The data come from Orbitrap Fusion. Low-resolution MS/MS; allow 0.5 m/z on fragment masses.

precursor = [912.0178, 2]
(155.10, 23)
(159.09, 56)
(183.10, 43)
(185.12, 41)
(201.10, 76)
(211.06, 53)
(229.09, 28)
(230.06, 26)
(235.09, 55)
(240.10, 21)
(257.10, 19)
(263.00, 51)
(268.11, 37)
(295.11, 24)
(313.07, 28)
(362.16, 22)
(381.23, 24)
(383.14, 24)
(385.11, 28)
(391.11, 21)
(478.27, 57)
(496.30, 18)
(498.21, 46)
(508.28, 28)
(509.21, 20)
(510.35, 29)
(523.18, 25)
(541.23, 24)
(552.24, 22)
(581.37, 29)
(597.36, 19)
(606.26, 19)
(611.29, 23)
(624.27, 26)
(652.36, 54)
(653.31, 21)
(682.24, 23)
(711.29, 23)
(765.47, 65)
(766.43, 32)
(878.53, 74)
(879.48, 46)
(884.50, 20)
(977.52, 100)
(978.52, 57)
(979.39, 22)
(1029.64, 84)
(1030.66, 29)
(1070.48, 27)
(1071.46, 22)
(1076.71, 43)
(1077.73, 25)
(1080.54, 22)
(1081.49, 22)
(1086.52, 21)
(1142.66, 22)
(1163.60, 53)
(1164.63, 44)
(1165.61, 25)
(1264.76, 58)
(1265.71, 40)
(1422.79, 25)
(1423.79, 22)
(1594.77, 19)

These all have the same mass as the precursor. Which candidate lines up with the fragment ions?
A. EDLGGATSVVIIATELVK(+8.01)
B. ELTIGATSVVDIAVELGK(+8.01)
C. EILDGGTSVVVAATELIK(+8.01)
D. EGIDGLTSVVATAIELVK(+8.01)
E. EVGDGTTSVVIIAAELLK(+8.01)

EVGDGTTSVVIIAAELLK(+8.01), candidate E. Count of matched b and y ions: 3 for A, 3 for B, 7 for C, 2 for D and 15 for E.

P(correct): 0.99
Peak annotations: y1 at 155.10, a2 at 201.10, b2-H2O at 211.06, b2 at 229.09, y2 or b3-H2O at 268.11, y3 at 381.23, b4-H2O at 383.14, y4 at 510.35, b6-H2O at 541.23, y5 at 581.37, y6 at 652.36, y6 13C at 653.31, y7 at 765.47, y7 13C at 766.43, y8 at 878.53, y8 13C at 879.48, y9 at 977.52, y9 13C at 978.52, y10 at 1076.71, y10 13C at 1077.73, y11 at 1163.60, y11 13C at 1164.63, y12 at 1264.76, y12 13C at 1265.71, y14 at 1422.79, y14 13C at 1423.79, y16 at 1594.77